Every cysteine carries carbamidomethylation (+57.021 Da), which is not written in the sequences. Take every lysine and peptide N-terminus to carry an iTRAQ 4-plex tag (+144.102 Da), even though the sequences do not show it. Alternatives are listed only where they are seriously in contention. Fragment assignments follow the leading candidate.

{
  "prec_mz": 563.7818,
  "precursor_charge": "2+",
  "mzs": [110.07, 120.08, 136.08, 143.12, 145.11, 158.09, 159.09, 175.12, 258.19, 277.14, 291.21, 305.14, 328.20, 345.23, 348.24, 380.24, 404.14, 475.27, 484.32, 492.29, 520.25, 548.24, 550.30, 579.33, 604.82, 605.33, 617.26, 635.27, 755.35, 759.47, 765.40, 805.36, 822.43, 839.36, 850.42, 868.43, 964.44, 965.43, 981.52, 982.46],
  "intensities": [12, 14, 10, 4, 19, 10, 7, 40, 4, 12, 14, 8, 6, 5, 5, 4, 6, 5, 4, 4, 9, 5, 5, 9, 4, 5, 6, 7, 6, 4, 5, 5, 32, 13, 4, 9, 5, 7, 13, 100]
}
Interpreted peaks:
175.12 → y1
345.23 → y3
492.29 → y4
579.33 → y5
765.40 → y6
822.43 → y7
305.14 → b1
548.24 → b3
635.27 → b4
839.36 → b6
158.09 → y1-NH3
328.20 → y3-NH3
475.27 → y4-NH3
617.26 → b4-H2O
277.14 → a1
520.25 → a3
120.08 → immonium F
159.09 → immonium W
145.11 → tag ion
Likeliest peptide: CGWSFGIR
Est. probability: 0.99
Formula: C48[13C]3H75N14[15N]O12S
Error: -1.9 ppm
Bond coverage: 7 of 7
Protein: Ciliary microtubule associated protein 1B (Cimap1b, A0A5F8MPV5)
Position in protein: 232-239
Organism: Mus musculus
Precursor neutral mass: 1125.549 Da
Residues the ladder does not order: none

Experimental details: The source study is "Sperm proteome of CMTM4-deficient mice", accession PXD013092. The analysed material came from Mus musculus. Protein cleavage by trypsin. The mass spectrometer used for acquisition was Q Exactive.